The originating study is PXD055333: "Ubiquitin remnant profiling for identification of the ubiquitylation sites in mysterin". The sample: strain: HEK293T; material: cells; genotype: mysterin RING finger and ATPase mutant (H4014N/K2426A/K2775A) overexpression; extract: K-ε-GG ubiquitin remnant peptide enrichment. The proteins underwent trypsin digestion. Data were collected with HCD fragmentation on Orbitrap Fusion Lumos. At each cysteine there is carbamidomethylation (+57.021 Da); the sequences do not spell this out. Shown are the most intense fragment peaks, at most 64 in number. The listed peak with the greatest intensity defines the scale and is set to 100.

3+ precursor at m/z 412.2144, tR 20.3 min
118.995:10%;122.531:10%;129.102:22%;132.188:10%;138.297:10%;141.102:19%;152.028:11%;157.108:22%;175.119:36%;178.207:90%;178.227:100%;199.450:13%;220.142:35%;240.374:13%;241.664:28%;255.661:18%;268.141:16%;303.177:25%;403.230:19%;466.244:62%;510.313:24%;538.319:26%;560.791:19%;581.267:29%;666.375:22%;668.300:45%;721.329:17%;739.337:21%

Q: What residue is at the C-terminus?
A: Residue: arginine (R).

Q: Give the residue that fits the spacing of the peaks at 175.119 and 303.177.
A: The separation is 128.058, consistent with glutamine (Q) at residue mass 128.059.

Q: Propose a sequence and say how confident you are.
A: RPK[GG]ASDYQR
How sure: 99%

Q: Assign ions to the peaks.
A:
* 466.244 = y3
* 668.300 = y5
* 175.119 = y1
* 581.267 = y4
* 303.177 = y2
* 157.108 = y1-18
* 739.337 = y6
* 721.329 = y6-18

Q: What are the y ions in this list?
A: y1, y2, y3, y4, y5 and y6.

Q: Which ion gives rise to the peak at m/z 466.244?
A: What appears at m/z 466.244 is y3, namely the last 3 residues (YQR), charge 1+.

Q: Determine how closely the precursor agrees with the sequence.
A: Calc. m/z 412.2144, error 0.0 ppm.